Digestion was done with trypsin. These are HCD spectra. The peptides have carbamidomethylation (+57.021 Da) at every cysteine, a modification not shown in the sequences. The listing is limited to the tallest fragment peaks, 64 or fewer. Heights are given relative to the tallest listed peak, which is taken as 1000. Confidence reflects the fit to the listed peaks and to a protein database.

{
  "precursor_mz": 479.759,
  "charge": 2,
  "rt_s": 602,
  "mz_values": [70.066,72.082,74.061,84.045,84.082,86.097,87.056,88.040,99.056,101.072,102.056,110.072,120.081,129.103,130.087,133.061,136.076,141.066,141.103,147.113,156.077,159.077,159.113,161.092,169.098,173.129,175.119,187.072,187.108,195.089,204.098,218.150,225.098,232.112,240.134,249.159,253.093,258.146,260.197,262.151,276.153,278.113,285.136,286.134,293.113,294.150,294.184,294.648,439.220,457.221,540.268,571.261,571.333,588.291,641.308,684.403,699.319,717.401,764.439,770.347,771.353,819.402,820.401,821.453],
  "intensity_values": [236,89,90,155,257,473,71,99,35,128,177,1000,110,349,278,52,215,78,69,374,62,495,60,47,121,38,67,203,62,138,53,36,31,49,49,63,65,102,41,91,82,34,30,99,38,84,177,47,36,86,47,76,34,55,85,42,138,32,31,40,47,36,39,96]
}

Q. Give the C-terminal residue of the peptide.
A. Lysine (K).

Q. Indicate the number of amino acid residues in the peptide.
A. It has 8 residues.

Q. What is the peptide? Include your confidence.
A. HGVYNQIK - 99%

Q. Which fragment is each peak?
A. 72.08 (imm V), 84.05 (imm Q-NH3), 84.08 (imm K-NH3), 86.10 (imm L/I), 87.06 (imm N), 101.07 (imm Q), 110.07 (imm H), 129.10 (y(1)-H2O+), 130.09 (y(1)-NH3+), 136.08 (imm Y), 147.11 (y(1)+), 195.09 (b(2)+), 260.20 (y(2)+), 278.11 (int YN), 286.13 (b(5)++), 457.22 (b(4)+), 571.26 (b(5)+), 699.32 (b(6)+), 764.44 (y(6)+), 821.45 (y(7)+)

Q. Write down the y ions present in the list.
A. y1, y2, y6 and y7.